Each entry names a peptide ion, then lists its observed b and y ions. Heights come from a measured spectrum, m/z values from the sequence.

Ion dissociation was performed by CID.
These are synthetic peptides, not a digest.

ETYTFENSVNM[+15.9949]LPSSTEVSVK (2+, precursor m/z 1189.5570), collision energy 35
394.16,28 [b3+];
432.28,45 [y4+];
495.21,17 [b4+];
561.32,32 [y5+];
642.28,8 [b5+];
654.33,18 [y12++];
662.37,77 [y6+];
749.40,52 [y7+];
771.32,25 [b6+];
804.40,46 [y15++];
836.44,45 [y8+];
885.36,34 [b7+];
933.49,999 [y9+];
942.46,56 [y17++];
972.39,42 [b8+];
992.98,15 [y18++];
1046.57,234 [y10+];
1071.46,75 [b9+];
1074.51,104 [y19++];
1125.04,35 [y20++];
1307.65,377 [y12+];
1332.54,103 [b11+];
1406.72,112 [y13+];
1445.63,183 [b12+];
1493.75,109 [y14+];
1607.79,108 [y15+];
1736.84,40 [y16+];
1883.91,34 [y17+];
1946.83,13 [b17+];
1984.95,11 [y18+]

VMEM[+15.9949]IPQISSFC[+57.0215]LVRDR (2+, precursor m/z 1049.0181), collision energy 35
360.16,61 [b3+];
446.25,29 [y3+];
507.19,188 [b4+];
526.77,27 [y8++];
545.32,53 [y4+];
570.28,94 [y9++];
620.28,125 [b5+];
626.83,63 [y10++];
658.40,99 [y5+];
739.38,999 [y12++];
795.92,419 [y13++];
845.39,122 [b7+];
869.44,993 [y14++];
904.45,69 [b15++];
933.96,241 [y15++];
958.47,339 [b8+];
965.50,125 [y7+];
999.48,338 [y16++];
1052.53,36 [y8+];
1132.54,27 [b10+];
1139.56,123 [y9+];
1252.65,85 [y10+];
1279.61,18 [b11+];
1380.71,39 [y11+];
1439.64,22 [b12+];
1477.76,236 [y12+];
1552.72,27 [b13+];
1590.84,58 [y13+];
1807.89,90 [b15+];
1922.92,777 [b16+]

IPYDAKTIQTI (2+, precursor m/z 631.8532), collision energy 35
211.14,29 [b2+];
233.15,101 [y2+];
352.22,5 [y6++];
361.21,25 [y3+];
374.21,23 [b3+];
395.21,1 [b7++];
445.25,8 [y8++];
474.29,5 [y4+];
489.23,61 [b4+];
515.78,26 [b9++];
526.78,27 [y9++];
560.27,31 [b5+];
566.31,210 [b10++];
575.31,999 [y10++];
575.34,999 [y5+];
688.37,33 [b6+];
703.43,45 [y6+];
774.47,94 [y7+];
789.41,39 [b7+];
889.50,135 [y8+];
902.50,69 [b8+];
1030.56,132 [b9+];
1052.56,176 [y9+];
1131.60,17 [b10+];
1149.61,43 [y10+]

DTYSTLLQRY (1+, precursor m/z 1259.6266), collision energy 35
380.15,3 [b3+];
466.24,7 [y3+];
467.18,6 [b4+];
568.22,5 [b5+];
579.32,12 [y4+];
681.31,14 [b6+];
692.41,22 [y5+];
793.46,23 [y6+];
794.39,13 [b7+];
880.49,22 [y7+];
922.45,5 [b8+];
1043.55,33 [y8+];
1078.55,123 [b9+];
1144.60,999 [y9+]

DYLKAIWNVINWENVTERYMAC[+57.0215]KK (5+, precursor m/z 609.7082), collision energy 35
169.43,1 [y4+++];
213.11,8 [y5+++];
218.12,6 [y3++];
260.64,12 [b4++];
267.46,18 [y6+++];
275.21,7 [y2+];
279.10,107 [b2+];
296.16,7 [b5++];
319.16,8 [y5++];
319.50,8 [y7+++];
352.70,5 [b6++];
362.51,11 [y8+++];
392.18,47 [b3+];
396.20,18 [y9+++];
429.22,27 [y10+++];
435.24,18 [y3+];
467.23,43 [y11+++];
478.74,48 [y7++];
502.76,100 [b8++];
506.28,51 [y4+];
510.25,51 [y12+++];
520.28,51 [b4+];
543.27,85 [y8++];
552.30,131 [b9++];
572.27,327 [y13+++];
591.31,209 [b5+];
593.79,202 [y9++];
608.84,3 [b10++];
610.29,4 [y14+++];
637.32,53 [y5+];
643.32,199 [y10++];
665.86,66 [b11++];
700.34,508 [y11++];
704.40,226 [b6+];
758.90,67 [b12++];
764.87,999 [y12++];
781.05,148 [y18+++];
800.38,127 [y6+];
803.41,19 [b19+++];
818.74,28 [y19+++];
823.42,35 [b13++];
842.42,89 [y20+++];
847.09,17 [b20+++];
857.91,306 [y13++];
870.77,26 [b21+++];
880.44,35 [b14++];
890.48,49 [b7+];
914.93,115 [y14++];
922.81,9 [y22+++];
929.98,4 [b15++];
956.48,10 [y7+];
966.81,6 [b23+++];
971.47,44 [y15++];
977.17,21 [y23+++];
980.50,4 [b16++];
1004.52,118 [b8+];
1085.52,7 [y8+];
1103.59,55 [b9+];
1171.06,1 [y18++];
1186.57,1 [y9+];
1204.61,1 [b19++];
1216.67,5 [b10+];
1227.61,1 [y19++];
1263.12,1 [y20++];
1285.64,1 [y10+];
1305.64,1 [b21++];
1330.72,5 [b11+];
1383.71,2 [y22++];
1385.66,1 [b22++];
1399.68,1 [y11+];
1516.79,1 [b12+];
1528.72,1 [y12+]

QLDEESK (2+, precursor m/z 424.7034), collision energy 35
147.11,255 [y1+];
234.14,999 [y2+];
242.15,150 [b2+];
304.13,144 [y5++];
357.18,146 [b3+];
363.19,922 [y3+];
486.22,96 [b4+];
492.23,430 [y4+];
607.26,717 [y5+];
615.26,224 [b5+];
702.29,90 [b6+];
720.34,50 [y6+]

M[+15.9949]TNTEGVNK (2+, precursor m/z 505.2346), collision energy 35
147.11,127 [y1+];
209.13,63 [y4++];
249.09,467 [b2+];
261.16,566 [y2+];
360.22,86 [y3+];
363.13,999 [b3+];
381.19,22 [y7++];
417.25,686 [y4+];
464.18,900 [b4+];
546.29,529 [y5+];
593.22,571 [b5+];
647.34,765 [y6+];
650.24,105 [b6+];
749.31,347 [b7+];
761.38,882 [y7+];
862.43,171 [y8+];
863.36,238 [b8+]

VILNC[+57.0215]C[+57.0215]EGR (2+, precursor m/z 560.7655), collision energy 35
175.12,16 [y1+];
213.16,270 [b2+];
232.14,69 [y2+];
261.11,8 [y4++];
326.24,113 [b3+];
341.13,16 [y5++];
361.18,43 [y3+];
398.15,35 [y6++];
440.29,90 [b4+];
454.69,993 [y7++];
511.23,155 [y8++];
521.21,157 [y4+];
600.32,45 [b5+];
681.24,255 [y5+];
760.35,17 [b6+];
795.29,634 [y6+];
889.39,47 [b7+];
908.37,999 [y7+];
946.41,20 [b8+];
1021.46,14 [y8+]

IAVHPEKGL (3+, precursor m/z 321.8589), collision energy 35
132.10,1 [y1+];
159.11,1 [y3++];
185.13,73 [b2+];
189.12,3 [y2+];
211.13,12 [b4++];
259.66,1 [b5++];
272.16,134 [y5++];
284.20,2 [b3+];
317.22,1 [y3+];
340.69,50 [y6++];
388.23,2 [b7++];
390.22,490 [y7++];
416.74,9 [b8++];
421.26,37 [b4+];
425.74,999 [y8++];
446.26,1 [y4+];
543.31,73 [y5+];
647.35,1 [b6+];
680.37,1 [y6+];
850.48,1 [y8+]

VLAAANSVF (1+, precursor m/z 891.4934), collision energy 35
265.15,7 [y2+];
284.20,2 [b3+];
352.19,7 [y3+];
355.23,38 [b4+];
426.27,79 [b5+];
466.23,52 [y4+];
537.27,55 [y5+];
540.31,130 [b6+];
608.30,85 [y6+];
627.35,232 [b7+];
679.34,126 [y7+];
726.41,999 [b8+];
792.43,23 [y8+]

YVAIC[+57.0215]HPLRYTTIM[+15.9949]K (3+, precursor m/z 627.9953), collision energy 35
204.12,1 [y3++];
263.14,73 [b2+];
294.15,8 [y2+];
305.17,1 [y5++];
334.18,31 [b3+];
407.23,4 [y3+];
421.20,2 [b7++];
447.26,7 [b4+];
508.28,7 [y4+];
521.29,6 [y8++];
569.82,37 [y9++];
609.33,24 [y5+];
637.33,3 [b10++];
638.35,14 [y10++];
718.36,182 [y11++];
738.38,8 [b12++];
744.35,14 [b6+];
772.39,6 [y6+];
774.90,125 [y12++];
810.42,999 [y13++];
841.40,4 [b7+];
859.96,18 [y14++];
868.44,25 [b14++];
928.49,2 [y7+];
954.49,5 [b8+];
1041.58,7 [y8+];
1110.59,7 [b9+];
1138.63,2 [y9+];
1275.69,1 [y10+];
1475.75,1 [b12+]

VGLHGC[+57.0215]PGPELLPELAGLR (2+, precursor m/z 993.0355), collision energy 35
288.20,1 [y2+];
345.22,21 [y3+];
407.24,57 [b4+];
416.26,23 [y4+];
464.26,36 [b5+];
491.31,3 [y9++];
529.35,62 [y5+];
559.28,6 [b11++];
604.36,6 [y11++];
624.29,362 [b6+];
658.39,22 [y6+];
664.34,12 [b13++];
681.39,56 [y13++];
721.35,20 [b7+];
728.87,3 [b14++];
755.44,349 [y7+];
761.41,48 [y14++];
778.37,59 [b8+];
785.41,11 [b15++];
820.93,17 [b16++];
849.44,25 [b17++];
858.45,306 [y16++];
868.53,103 [y8+];
875.42,20 [b9+];
905.98,13 [b18++];
914.99,92 [y17++];
943.50,80 [y18++];
981.61,64 [y9+];
1004.46,22 [b10+];
1110.65,7 [y10+];
1117.55,69 [b11+];
1207.70,109 [y11+];
1230.63,252 [b12+];
1264.73,65 [y12+];
1327.68,31 [b13+];
1361.78,999 [y13+];
1456.73,29 [b14+];
1521.81,75 [y14+];
1569.81,22 [b15+];
1578.83,166 [y15+];
1640.85,27 [b16+];
1697.87,3 [b17+];
1715.89,4 [y16+];
1810.95,24 [b18+];
1828.97,1 [y17+]

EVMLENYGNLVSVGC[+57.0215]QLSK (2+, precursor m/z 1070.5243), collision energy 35
347.23,23 [y3+];
360.16,12 [b3+];
473.24,12 [b4+];
475.29,29 [y4+];
489.26,3 [y9++];
602.29,41 [b5+];
631.33,1 [y12++];
635.32,38 [y5+];
692.34,707 [y6+];
716.33,13 [b6+];
769.89,6 [y14++];
791.41,194 [y7+];
834.41,23 [y15++];
878.44,999 [y8+];
879.39,575 [b7+];
890.95,27 [y16++];
936.41,19 [b8+];
956.47,78 [y17++];
977.51,243 [y9+];
1050.46,24 [b9+];
1090.59,75 [y10+];
1163.54,106 [b10+];
1204.64,47 [y11+];
1261.66,253 [y12+];
1262.61,493 [b11+];
1349.64,46 [b12+];
1424.72,77 [y13+];
1448.71,109 [b13+];
1505.73,10 [b14+];
1538.76,98 [y14+];
1665.76,7 [b15+];
1667.81,47 [y15+];
1780.89,5 [y16+];
1793.82,9 [b16+];
1906.90,17 [b17+];
1911.93,1 [y17+];
1993.94,8 [b18+]